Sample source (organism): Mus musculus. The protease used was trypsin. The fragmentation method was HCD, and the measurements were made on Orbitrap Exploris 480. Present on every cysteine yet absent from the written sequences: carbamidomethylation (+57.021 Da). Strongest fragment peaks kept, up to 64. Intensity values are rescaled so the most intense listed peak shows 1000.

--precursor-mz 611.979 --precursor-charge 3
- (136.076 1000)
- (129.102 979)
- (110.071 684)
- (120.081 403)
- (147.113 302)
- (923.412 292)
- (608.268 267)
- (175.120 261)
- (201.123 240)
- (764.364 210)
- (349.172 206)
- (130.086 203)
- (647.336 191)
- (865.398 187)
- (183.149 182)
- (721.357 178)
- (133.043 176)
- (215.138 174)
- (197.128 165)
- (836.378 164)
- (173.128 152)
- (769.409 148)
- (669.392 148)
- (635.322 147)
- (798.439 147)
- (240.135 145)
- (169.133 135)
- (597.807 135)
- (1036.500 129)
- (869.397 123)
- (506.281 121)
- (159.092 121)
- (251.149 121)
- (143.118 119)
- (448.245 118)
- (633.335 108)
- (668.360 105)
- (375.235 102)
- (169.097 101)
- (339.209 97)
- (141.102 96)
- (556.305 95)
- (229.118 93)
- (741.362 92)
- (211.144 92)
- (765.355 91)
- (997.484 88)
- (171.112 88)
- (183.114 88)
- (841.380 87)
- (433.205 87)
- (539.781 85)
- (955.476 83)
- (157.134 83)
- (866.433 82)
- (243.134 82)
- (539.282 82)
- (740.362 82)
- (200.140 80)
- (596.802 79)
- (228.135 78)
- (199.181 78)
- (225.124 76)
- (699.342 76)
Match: LKAENLELSDLCVSDK, very strong, 99%
Modified residues: only the fixed ones
Elemental formula: C77H132N20O29S
Bond coverage: 10 of 15
Protein match: EH domain-binding protein 1 (Ehbp1, Q69ZW3)
Species: Mus musculus
Assigned peaks:
- 129.102: y1-H2O
- 130.086: y1-NH3
- 133.043: immonium C(cam)
- 147.113: y1
- 349.172: y3
- 448.245: y4
- 539.282: b5-NH3
- 556.305: b5
- 608.268: y5
- 669.392: b6
- 721.357: y6
- 798.439: b7
- 836.378: y7
- 923.412: y8
- 1036.500: y9